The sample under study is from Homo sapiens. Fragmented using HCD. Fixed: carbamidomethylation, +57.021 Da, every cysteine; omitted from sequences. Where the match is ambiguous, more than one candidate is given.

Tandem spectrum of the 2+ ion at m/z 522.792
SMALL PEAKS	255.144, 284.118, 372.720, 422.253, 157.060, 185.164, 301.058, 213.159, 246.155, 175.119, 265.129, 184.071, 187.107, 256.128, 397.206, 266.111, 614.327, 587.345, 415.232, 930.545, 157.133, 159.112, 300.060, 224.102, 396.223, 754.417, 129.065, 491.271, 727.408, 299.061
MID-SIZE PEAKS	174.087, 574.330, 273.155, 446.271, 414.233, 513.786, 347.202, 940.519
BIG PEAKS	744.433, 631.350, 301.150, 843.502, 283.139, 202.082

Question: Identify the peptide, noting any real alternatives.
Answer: NSVIGQVTAR (99%)

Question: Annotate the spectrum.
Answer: 744.433 is y7, 631.350 is y6, 301.150 is b3, 843.502 is y8, 283.139 is b3-H2O, 202.082 is b2, 174.087 is a2, 574.330 is y5, 273.155 is a3, 446.271 is y4, 414.233 is b4, 513.786 is p-H2O 2+, 347.202 is y3, 372.720 is y7 2+, 422.253 is y8 2+, 185.164 is int(VI-CO), 213.159 is int(VI), 246.155 is y2, 175.119 is y1, 184.071 is b2-H2O, 187.107 is int(SV), 397.206 is b4-NH3, 614.327 is y6-NH3, 159.112 is int(SV-CO), 396.223 is b4-H2O, 727.408 is y7-NH3

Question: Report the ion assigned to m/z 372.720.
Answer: The m/z 372.720 peak is y7 2+, meaning the last 7 residues (IGQVTAR), charge 2+.

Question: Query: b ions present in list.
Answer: b2, b3 and b4.

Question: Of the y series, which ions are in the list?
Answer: y1, y2, y3, y4, y5, y6, y7 and y8.